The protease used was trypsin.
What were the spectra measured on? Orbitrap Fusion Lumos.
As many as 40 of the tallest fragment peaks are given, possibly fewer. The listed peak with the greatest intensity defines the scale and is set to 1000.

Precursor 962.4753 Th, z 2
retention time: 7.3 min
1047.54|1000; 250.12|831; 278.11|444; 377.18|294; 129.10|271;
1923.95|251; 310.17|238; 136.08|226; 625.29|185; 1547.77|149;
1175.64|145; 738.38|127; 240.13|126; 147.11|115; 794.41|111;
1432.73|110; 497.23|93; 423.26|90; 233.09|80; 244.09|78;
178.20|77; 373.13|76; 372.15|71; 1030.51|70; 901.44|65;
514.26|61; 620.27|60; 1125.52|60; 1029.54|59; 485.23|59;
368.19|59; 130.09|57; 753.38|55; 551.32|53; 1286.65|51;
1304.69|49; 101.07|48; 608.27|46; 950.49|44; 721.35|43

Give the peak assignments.
y1 +K: 147.11
y2 +Y: 310.17
y3 +L: 423.26
y4 +Q: 551.32
y6 +NE: 794.41
y8 +GV: 950.49
y9 +P: 1047.54
y10 +K: 1175.64
y11 +E: 1304.69
y13 +GA: 1432.73
y14 +D: 1547.77
b2 +NY: 278.11
b3 +V: 377.18
b6 +DGA: 620.27
y1-18: 129.10
y1-17: 130.09
y9-18: 1029.54
y9-17: 1030.51
a2: 250.12
parent: 1923.95
int NE: 244.09
int PGVN: 368.19
int NEQ: 372.15
int DGAE: 373.13
int NEQL: 485.23
int PGVNE: 497.23
int PGVNEQ: 625.29
Q immonium: 101.07
Y immonium: 136.08

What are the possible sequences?
NYVDGAEKPGVNEQLYK - 0.99